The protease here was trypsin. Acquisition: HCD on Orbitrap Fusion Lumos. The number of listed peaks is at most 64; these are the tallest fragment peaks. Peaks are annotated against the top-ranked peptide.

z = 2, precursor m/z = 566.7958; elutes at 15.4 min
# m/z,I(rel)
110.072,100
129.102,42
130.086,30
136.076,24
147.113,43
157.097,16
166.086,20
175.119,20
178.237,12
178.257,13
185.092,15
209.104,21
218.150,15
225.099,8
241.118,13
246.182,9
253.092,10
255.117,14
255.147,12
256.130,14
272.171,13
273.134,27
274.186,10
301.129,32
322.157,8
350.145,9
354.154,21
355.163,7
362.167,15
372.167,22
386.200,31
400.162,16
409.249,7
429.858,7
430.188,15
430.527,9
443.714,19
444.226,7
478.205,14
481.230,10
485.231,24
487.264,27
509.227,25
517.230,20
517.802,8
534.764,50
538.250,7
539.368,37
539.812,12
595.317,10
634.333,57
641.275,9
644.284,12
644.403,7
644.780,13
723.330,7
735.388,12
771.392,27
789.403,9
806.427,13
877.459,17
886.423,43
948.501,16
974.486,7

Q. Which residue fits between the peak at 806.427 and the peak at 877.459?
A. The separation is 71.032, consistent with alanine (A) at residue mass 71.037.

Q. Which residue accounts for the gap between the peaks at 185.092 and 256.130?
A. The gap equals 71.038 and corresponds to alanine (A), which has a residue mass of 71.037.

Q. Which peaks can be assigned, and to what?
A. y1 = 147.11 | y2 = 246.18 | y6 = 634.33 | y7 = 735.39 | y8 = 806.43 | y9 = 877.46 | y10 = 948.50 | b2 = 185.09 | b3 = 256.13 | y1-H2O = 129.10 | y1-NH3 = 130.09 | y8-NH3 = 789.40 | a2 = 157.10

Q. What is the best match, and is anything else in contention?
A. SPAAATAETSVK (confidence 0.99)

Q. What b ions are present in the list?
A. b2 and b3.

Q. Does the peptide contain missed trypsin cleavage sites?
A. Missed sites: 0.